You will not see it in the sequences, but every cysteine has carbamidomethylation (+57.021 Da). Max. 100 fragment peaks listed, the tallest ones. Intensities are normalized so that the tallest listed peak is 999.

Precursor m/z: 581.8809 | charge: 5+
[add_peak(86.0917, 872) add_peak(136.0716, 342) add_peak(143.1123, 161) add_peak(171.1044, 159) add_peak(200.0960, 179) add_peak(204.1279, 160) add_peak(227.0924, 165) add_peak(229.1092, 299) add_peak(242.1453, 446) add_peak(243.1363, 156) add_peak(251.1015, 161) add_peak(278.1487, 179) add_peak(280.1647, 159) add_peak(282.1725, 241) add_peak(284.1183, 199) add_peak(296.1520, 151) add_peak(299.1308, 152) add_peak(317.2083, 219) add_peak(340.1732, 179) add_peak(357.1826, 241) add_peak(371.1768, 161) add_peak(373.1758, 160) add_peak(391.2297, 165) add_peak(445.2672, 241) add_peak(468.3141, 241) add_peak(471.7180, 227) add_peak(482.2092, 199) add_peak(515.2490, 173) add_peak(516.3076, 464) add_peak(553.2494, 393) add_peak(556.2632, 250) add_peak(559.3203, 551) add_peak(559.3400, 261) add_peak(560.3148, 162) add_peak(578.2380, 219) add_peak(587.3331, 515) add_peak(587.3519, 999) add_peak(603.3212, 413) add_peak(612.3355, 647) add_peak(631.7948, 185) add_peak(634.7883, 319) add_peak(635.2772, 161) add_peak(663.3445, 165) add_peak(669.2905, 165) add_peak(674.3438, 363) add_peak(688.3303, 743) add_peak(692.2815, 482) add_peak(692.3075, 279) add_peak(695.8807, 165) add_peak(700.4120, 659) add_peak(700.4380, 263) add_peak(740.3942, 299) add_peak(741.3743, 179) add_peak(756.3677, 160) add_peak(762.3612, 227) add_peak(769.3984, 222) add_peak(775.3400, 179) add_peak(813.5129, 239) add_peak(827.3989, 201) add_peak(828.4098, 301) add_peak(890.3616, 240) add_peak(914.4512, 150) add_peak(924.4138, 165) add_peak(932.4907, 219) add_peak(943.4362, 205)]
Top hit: VEQIAAIAQELNELDYYDSHNVNTR
Probability correct: 0.90
Monoisotopic mass: 2904.3890 Da
Mass error: -7.2 ppm
Cleavages seen: 9 of 24
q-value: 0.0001
Assignments:
612.3355	b6
603.3212	y5
553.2494	y9++
634.7883	y10++
740.3942	y6
692.3075	y11++
357.1826	b3
471.7180	y8++
827.3989	y7
924.4138	y8-H2O
373.1758	y3-NH3

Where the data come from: The sample comes from Homo sapiens. Experimental condition: strain: 201B7 induced pluripotent stem cell line (passage 32); material: cell lysate tryptic digest. Cleavage enzyme: trypsin. Recorded on TripleTOF 5600.